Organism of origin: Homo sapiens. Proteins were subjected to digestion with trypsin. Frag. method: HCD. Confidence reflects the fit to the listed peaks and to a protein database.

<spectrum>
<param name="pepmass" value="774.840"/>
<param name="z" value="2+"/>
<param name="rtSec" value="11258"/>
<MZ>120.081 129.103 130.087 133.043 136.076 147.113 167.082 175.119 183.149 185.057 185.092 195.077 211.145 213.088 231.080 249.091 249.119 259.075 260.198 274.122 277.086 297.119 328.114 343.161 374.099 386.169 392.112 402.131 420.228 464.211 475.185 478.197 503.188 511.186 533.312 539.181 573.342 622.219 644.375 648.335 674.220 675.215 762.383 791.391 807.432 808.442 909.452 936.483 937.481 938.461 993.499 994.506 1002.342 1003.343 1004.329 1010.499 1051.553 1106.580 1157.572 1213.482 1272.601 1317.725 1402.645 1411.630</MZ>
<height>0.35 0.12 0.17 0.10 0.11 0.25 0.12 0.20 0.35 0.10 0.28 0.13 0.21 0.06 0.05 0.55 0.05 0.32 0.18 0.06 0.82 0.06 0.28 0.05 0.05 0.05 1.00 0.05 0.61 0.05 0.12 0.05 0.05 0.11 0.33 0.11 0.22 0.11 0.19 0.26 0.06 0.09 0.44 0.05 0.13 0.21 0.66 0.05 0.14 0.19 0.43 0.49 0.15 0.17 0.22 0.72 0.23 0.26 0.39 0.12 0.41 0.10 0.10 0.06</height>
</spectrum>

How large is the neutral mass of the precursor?
The neutral mass is 1547.665 Da, from (m/z − 1.00728) × 2.

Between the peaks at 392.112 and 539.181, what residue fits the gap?
The residue matching the gap of 147.069 is phenylalanine (F), residue mass 147.068.

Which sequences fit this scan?
M[Oxidation]EDFTFNDLC[Carbamidomethyl]IK
Probability correct: 99%

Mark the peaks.
y1 147.11, y2 260.20, y3 420.23, y4 533.31, y5 648.34, y6 762.38, y7 909.45, y8 1010.50, y9 1157.57, y10 1272.60, b2 277.09, b3 392.11, b4 539.18, y1-H2O 129.10, y1-NH3 130.09, b2-CH4SO 213.09, b2-H2O 259.08, b3-CH4SO 328.11, b3-H2O 374.10, b4-CH4SO 475.19, b5-H2O 622.22, a2 249.09, a4 511.19, internal LC[Carbamidomethyl] 274.12, internal NDL 343.16, internal TFND 478.20, imm. F 120.08, imm. C(cam) 133.04
Looks chimeric with: SDHSC[Carbamidomethyl]SPC[Carbamidomethyl]APIIGEYAGEVLR (3+, m/z 773.36): y1 175.12, y6 644.38, b6 674.22, y7 807.43, y8 936.48, y9 993.50, b9 1002.34, y10 1106.58